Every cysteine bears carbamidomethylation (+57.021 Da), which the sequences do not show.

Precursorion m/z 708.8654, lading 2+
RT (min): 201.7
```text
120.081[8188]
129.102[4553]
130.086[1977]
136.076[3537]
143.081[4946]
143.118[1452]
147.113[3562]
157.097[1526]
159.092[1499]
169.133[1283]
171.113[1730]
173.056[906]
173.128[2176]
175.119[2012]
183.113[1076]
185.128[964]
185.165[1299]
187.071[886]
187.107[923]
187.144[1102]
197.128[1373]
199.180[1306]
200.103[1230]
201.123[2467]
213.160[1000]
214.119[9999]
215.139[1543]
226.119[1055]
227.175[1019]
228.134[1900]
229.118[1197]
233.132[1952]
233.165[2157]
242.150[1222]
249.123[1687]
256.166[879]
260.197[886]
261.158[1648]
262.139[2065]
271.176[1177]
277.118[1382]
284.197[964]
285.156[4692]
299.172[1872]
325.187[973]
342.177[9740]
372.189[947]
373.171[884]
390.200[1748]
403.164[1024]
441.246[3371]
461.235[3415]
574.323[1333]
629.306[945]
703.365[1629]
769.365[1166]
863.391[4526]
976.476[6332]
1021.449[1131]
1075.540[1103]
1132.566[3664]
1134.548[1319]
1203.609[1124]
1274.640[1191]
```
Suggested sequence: [+43.0058]-VAAGVLCELAQDK, probability 0.90
Modifications: carbamylation on the N-terminus; Theoretical neutral mass: 1415.7079 Da; Share of listed intensity explained: 60%; Neutral mass: 1415.716 Da
Annotation:
y1	147.113
y2	262.139
y3	390.200
y4	461.235
y5	574.323
y6	703.365
y7	863.391
y8	976.476
y9	1075.540
y10	1132.566
y11	1203.609
y12	1274.640
b1	143.081
b2	214.119
b3	285.156
b4	342.177
b5	441.246
y1-H2O	129.102
y1-NH3	130.086
y3-H2O	372.189
y3-NH3	373.171
y12-NH3++	629.306
int(GV)	157.097
int(LA)	185.128
int(VL-CO)	185.165
int(AQ)	200.103
int(VL)	213.160
int(AGV)	228.134
int(AAGV)	299.172
int(LCE)	403.164

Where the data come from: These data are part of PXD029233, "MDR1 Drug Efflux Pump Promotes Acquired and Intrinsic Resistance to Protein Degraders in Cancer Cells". The specimen is from Homo sapiens. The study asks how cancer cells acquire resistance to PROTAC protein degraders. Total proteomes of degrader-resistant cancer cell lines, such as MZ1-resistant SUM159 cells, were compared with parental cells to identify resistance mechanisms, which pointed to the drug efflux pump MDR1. Recorded for this sample: strain: SUM159; material: cancer cells; resistance: MZ1-resistant; extract: total proteome. The digest was prepared with trypsin. The data were collected using HCD fragmentation.